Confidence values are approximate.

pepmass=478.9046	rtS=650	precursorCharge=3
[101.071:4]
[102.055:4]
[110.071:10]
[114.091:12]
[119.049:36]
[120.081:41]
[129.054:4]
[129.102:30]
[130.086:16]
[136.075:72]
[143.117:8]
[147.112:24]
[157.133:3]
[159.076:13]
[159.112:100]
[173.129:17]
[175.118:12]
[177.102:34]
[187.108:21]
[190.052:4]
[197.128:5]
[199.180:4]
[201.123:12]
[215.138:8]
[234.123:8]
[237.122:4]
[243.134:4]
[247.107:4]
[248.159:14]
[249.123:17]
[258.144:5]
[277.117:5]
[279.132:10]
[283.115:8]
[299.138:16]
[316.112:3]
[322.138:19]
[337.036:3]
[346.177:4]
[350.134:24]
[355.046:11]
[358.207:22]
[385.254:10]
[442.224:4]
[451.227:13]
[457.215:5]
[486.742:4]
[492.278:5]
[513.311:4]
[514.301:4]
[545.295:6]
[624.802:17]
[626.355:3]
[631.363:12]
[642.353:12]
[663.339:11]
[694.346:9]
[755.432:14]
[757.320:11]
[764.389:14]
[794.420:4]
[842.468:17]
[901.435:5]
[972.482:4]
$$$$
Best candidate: SVFEAHTGNPFTK
P(correct): 99%
Chemical formula: C65H95N17O20 | Calculated monoisotopic mass: 1433.6939 Da | Precursor error: -1.4 ppm | Backbone bonds with an ion: 8 of 12 | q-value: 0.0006 | Source protein: Enoyl-CoA hydratase/isomerase domain-containing protein (DDB_G0269756, Q55D79) | Organism: Dictyostelium discoideum | Order not fixed by the main ion series: S1-V2, F3-E4, G8-N9, P10-F11
Peak assignments: y(1) 147.11, y(2) 248.16, y(4) 492.28, y(6) 663.34, y(7) 764.39, y(8) 901.44, y(8) 2+ 451.23, y(9) 972.48, y(9) 2+ 486.74, y(11) 2+ 624.80, b(2) 187.11, y(1)-H2O 129.10, y(1)-NH3 130.09, y(8)-H2O 2+ 442.22, a(2) 159.11, imm(E) 102.06, imm(H) 110.07, imm(F) 120.08

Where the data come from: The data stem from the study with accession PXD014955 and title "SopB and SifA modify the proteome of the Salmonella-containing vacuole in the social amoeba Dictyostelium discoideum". Species in the dataset: Dictyostelium discoideum and Salmonella enterica subsp. enterica serovar Typhimurium str. 14028S. The sample: fraction: gel slice 4. Proteolysis: trypsin. Recorded with HCD fragmentation (instrument: Q Exactive).